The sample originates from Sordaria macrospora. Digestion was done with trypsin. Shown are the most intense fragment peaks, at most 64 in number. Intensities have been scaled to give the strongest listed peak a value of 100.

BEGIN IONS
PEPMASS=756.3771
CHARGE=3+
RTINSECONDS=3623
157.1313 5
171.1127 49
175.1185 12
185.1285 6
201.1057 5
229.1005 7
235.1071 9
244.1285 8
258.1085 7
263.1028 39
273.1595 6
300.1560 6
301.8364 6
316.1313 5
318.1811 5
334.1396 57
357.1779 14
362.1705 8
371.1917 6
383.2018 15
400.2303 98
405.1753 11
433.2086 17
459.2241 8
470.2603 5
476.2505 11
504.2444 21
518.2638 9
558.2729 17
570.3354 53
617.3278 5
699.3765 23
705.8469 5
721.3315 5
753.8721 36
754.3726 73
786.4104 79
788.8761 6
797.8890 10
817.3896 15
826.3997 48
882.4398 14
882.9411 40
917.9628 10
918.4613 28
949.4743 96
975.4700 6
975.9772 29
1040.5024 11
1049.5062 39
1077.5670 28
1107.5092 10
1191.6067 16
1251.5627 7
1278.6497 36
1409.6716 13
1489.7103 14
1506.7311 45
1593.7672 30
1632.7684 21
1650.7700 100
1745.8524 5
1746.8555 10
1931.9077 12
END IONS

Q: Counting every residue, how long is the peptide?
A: 22 residues in total.

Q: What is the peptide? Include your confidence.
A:
1. AVFDALGSPMSNKYSEGLPGAR (prob. 99%)

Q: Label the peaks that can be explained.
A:
- 175.1185: y1 +R
- 400.2303: y4 +PGA
- 570.3354: y6 +GL
- 699.3765: y7 +E
- 786.4104: y8 +S
- 949.4743: y9 +Y
- 1077.5670: y10 +K
- 1191.6067: y11 +N
- 1278.6497: y12 +S
- 1409.6716: y13 +M
- 1506.7311: y14 +P
- 753.8721: y14^2
- 1593.7672: y15 +S
- 882.4398: y17^2 +LG
- 917.9628: y18^2 +A
- 975.4700: y19^2 +D
- 171.1127: b2 +AV
- 318.1811: b3 +F
- 433.2086: b4 +D
- 504.2444: b5 +A
- 617.3278: b6 +L
- 383.2018: y4-NH3
- 1489.7103: y14-NH3
- 788.8761: y15-NH3^2
- 1632.7684: y16-H2O
- 817.3896: y16-NH3^2
- 1745.8524: y17-H2O
- 1746.8555: y17-NH3
- 1040.5024: y20-NH3^2
- 476.2505: a5
- 185.1285: int. AL
- 201.1057: int. PM-CO
- 229.1005: int. PM
- 235.1071: int. FD-CO
- 263.1028: int. FD
- 300.1560: int. DAL
- 316.1313: int. SPM
- 334.1396: int. FDA
- 357.1779: int. DALG
- 362.1705: int. VFD
- 558.2729: int. PMSNK
- 721.3315: int. PMSNKY

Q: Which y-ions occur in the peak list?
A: y1, y4, y6, y7, y8, y9, y10, y11, y12, y13, y14, y15, y17, y18 and y19.

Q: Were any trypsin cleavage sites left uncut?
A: Missed cleavage count: 1; located after K13.